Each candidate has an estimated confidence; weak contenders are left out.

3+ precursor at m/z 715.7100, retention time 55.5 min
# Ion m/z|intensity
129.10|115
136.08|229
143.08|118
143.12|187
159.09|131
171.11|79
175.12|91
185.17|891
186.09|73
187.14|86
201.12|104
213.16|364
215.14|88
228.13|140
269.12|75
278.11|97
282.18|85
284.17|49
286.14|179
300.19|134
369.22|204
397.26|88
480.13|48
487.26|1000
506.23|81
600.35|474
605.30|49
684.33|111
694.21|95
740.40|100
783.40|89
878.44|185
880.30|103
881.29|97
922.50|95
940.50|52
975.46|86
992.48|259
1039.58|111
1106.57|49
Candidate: GIDVQQVSLVINYDLPTNR picked at isotope +1 (prob. 70%); alternatively GIDVQQVSLVIN(deam)YDLPTNR (prob. 15%)
A deamidated peptide is hard to tell from a heavier isotope of the unmodified one.
Explained peaks (top candidate):
- y4, 487.26
- internal LV-CO, 185.17
- y5, 600.35
- internal LV, 213.16
- y8, 992.48
- Imm-Y, 136.08
- a2, 143.12
- y7, 878.44
- b3, 286.14
- internal VQ, 228.13
- internal VSL, 300.19
- b10, 1039.58
- internal SL, 201.12
- b7, 740.40
- internal NY, 278.11
- b9-H2O, 922.50
- y1, 175.12
- y8-NH3, 975.46
- internal VSL-H2O, 282.18
- internal INYD, 506.23
- b2, 171.11

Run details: Sample from Homo sapiens. Digested with trypsin. Dissociation method: HCD.